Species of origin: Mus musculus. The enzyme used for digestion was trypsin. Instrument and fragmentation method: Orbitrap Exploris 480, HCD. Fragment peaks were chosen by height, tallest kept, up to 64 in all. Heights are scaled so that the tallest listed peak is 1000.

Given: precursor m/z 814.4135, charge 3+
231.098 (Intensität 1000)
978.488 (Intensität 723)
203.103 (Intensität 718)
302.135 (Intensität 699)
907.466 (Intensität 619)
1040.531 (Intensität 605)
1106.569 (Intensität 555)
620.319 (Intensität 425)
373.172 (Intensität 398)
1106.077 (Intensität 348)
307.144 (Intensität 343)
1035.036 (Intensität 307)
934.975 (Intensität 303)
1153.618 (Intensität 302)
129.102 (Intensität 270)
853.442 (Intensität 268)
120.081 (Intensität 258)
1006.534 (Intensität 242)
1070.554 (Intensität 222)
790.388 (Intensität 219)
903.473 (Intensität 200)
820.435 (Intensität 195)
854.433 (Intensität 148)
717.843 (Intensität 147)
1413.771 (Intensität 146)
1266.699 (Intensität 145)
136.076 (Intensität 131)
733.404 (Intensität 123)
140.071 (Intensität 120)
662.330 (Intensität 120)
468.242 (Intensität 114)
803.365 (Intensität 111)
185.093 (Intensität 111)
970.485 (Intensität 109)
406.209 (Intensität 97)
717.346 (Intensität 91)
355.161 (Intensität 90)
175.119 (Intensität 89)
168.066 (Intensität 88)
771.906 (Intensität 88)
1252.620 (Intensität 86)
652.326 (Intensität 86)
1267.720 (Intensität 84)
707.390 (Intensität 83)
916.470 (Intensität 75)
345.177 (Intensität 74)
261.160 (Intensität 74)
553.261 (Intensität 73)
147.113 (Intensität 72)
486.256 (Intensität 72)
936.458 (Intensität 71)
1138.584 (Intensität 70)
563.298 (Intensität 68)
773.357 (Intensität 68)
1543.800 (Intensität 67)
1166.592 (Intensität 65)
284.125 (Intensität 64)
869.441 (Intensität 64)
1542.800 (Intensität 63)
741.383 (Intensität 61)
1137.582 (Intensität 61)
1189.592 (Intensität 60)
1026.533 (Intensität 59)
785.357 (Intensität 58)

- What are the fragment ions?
  y1 +K 147.11, y2 +C[Carbamidomethyl] 307.14, y3 +V 406.21, y5 +QQ 662.33, y6 +Q 790.39, y7 +I 903.47, y8 +H 1040.53, y9 +I 1153.62, y10 +L 1266.70, y11 +F 1413.77, y11^2+ 707.39, y12 +E 1542.80, y12^2+ 771.91, y13^2+ +Y 853.44, y14^2+ +Y 934.98, y15^2+ +S 978.49, y16^2+ +L 1035.04, y17^2+ +A 1070.55, y18^2+ +A 1106.08, b2 +TE 231.10, b3 +A 302.14, b4 +A 373.17, b5 +L 486.26, y1-H2O 129.10, y6-NH3 773.36, b3-H2O 284.13, b4-H2O 355.16, b5-H2O 468.24, a2 203.10, a4 345.18, internal FL 261.16, imm. F 120.08, imm. Y 136.08, y18^2+ 13C 1106.57, y12 13C 1543.80

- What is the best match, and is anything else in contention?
  * TEAALSYYEFLIHIQQQVC[Carbamidomethyl]K | confident, 99%

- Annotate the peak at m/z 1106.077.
  That's y18^2+ at m/z 1106.077, in other words the last 18 residues (AALSYYEFLIHIQQQVCK), charge 2+.

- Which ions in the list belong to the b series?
  b2, b3, b4 and b5.

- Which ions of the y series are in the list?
  y1, y2, y3, y5, y6, y7, y8, y9, y10, y11, y12, y13, y14, y15, y16, y17 and y18.